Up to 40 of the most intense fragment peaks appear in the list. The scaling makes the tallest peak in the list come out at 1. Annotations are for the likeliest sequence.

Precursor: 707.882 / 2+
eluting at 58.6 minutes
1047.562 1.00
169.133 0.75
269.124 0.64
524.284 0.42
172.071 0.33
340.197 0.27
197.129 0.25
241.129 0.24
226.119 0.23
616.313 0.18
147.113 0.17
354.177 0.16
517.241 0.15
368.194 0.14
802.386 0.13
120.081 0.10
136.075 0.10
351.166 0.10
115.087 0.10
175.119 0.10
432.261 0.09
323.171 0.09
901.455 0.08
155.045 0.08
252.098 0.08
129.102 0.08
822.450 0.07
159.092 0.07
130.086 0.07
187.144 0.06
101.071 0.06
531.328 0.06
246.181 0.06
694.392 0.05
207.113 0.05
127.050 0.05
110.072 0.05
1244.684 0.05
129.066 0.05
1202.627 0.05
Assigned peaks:
* 147.113 = y1 +K
* 246.181 = y2 +V
* 432.261 = y3 +W
* 531.328 = y4 +V
* 694.392 = y5 +Y
* 822.450 = y6 +Q
* 1047.562 = y8 +PQ
* 524.284 = y8++
* 172.071 = b2 +GN
* 269.124 = b3 +P
* 368.194 = b4 +V
* 129.102 = y1-H2O
* 130.086 = y1-NH3
* 155.045 = b2-NH3
* 252.098 = b3-NH3
* 351.166 = b4-NH3
* 241.129 = a3
* 340.197 = a4
* 169.133 = internal PV-CO
* 197.129 = internal PV
* 226.119 = internal PQ
* 354.177 = internal PQQ
* 517.241 = internal PQQY
* 616.313 = internal PQQYV
* 802.386 = internal PQQYVW
* 101.071 = imm. Q
* 136.075 = imm. Y
* 159.092 = imm. W
Match: GNPVPQQYVWVK - 99%
Calculated monoisotopic mass: 1413.7405 Da; Cleavages seen: 9 of 11; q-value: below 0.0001; Protein match: Cell adhesion molecule 3 (Cadm3, Q99N28); Residues: 256-267; Protein's organism: Mus musculus; Neutral mass: 1413.749 Da

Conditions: Material from Mus musculus was analysed. Digestion protease: trypsin. Instrument: Q Exactive, HCD.